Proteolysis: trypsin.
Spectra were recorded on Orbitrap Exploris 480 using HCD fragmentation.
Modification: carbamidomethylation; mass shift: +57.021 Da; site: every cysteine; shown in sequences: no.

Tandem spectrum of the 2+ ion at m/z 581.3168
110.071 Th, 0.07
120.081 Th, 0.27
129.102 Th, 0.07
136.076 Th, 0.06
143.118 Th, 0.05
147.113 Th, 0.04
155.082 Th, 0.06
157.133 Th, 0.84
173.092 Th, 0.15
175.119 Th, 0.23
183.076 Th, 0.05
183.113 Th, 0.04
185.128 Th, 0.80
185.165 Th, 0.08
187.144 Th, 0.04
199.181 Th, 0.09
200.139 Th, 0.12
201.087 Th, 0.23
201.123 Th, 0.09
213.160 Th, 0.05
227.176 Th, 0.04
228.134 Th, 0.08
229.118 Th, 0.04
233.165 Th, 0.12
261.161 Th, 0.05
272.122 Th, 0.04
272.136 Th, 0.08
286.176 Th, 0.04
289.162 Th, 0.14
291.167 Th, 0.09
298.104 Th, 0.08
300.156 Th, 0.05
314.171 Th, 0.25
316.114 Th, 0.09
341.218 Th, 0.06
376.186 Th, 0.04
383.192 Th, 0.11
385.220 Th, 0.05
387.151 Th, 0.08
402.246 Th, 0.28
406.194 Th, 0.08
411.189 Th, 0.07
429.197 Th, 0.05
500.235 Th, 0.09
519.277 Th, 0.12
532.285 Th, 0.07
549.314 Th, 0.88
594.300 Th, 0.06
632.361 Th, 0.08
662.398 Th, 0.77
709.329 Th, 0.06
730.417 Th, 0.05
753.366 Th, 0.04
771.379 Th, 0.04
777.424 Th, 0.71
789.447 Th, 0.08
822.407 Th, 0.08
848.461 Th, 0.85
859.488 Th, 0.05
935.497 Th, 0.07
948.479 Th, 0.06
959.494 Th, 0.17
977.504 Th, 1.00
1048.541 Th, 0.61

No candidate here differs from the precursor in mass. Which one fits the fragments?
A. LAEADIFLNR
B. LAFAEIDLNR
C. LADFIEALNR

LAEADIFLNR, candidate A.

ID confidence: almost certain, 99%
Interpreted peaks: 120.081 (immonium F), 157.133 (a2+), 173.092 (AE-CO internal), 175.119 (y1+), 183.076 (AE-H2O internal), 185.128 (b2+), 200.139 (LN-CO internal), 201.087 (AE internal), 201.123 (DI-CO internal), 228.134 (LN internal), 229.118 (DI internal), 233.165 (IF-CO internal), 261.161 (IF internal), 272.122 (AEA internal), 272.136 (y2-NH3+), 286.176 (a3+), 289.162 (y2+), 298.104 (EAD-H2O internal), 300.156 (ADI internal), 314.171 (b3+), 316.114 (EAD internal), 376.186 (DIF internal), 385.220 (y3-NH3+), 387.151 (AEAD internal), 402.246 (y3+), 429.197 (EADI internal), 500.235 (b5+), 532.285 (y4-NH3+), 549.314 (y4+), 662.398 (y5+), 777.424 (y6+), 848.461 (y7+), 959.494 (y8-H2O+), 977.504 (y8+), 1048.541 (y9+)